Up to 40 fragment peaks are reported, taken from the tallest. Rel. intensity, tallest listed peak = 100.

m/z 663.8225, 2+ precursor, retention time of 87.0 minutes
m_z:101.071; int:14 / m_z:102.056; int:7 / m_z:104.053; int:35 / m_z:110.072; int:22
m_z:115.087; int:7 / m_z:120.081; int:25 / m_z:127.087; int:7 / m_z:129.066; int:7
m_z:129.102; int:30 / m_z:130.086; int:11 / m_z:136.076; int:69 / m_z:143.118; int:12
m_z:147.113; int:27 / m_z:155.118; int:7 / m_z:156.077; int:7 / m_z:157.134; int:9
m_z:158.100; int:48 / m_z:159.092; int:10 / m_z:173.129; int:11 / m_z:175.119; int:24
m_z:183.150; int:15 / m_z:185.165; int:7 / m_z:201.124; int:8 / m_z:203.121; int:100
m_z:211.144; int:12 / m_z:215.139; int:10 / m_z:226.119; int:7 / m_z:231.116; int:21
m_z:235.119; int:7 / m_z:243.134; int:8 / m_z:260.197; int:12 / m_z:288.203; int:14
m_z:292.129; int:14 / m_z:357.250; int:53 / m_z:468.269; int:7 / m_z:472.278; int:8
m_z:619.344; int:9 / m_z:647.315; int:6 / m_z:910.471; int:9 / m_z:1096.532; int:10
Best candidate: MVADYQFDPLK
Estimated probability: 99%
Other possibilities: n/a
Modified residues: none | Formula: C61H91N13O18S | Mass error: -1.6 ppm | Matched intensity: 65% | Cleavages seen: 7 of 10 | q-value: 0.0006 | Protein match: Large ribosomal subunit protein bL25 (rplY, Q99WA2) | Taxon: Staphylococcus aureus | Neutral mass: 1325.630 Da | Stretches of unproven order: M1-V2, A3-D4, Y5-Q6
Annotated peaks: 101.071 (Q immonium), 104.053 (M immonium), 120.081 (F immonium), 129.102 (y1-H2O), 130.086 (y1-NH3), 136.076 (Y immonium), 147.113 (y1), 183.150 (internal-PL-CO), 203.121 (a2), 211.144 (internal-PL), 231.116 (b2), 260.197 (y2), 292.129 (internal-YQ), 357.250 (y3), 472.278 (y4), 619.344 (y5), 910.471 (y7), 1096.532 (y9)

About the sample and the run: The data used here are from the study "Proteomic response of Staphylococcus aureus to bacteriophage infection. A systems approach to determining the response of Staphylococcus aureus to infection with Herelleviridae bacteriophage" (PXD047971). The sample was obtained from Staphylococcus aureus. Sample details: strain: SA191REV (sequence type 239); material: cells; medium: LB. The digestion used trypsin. Instrument = Q Exactive HF.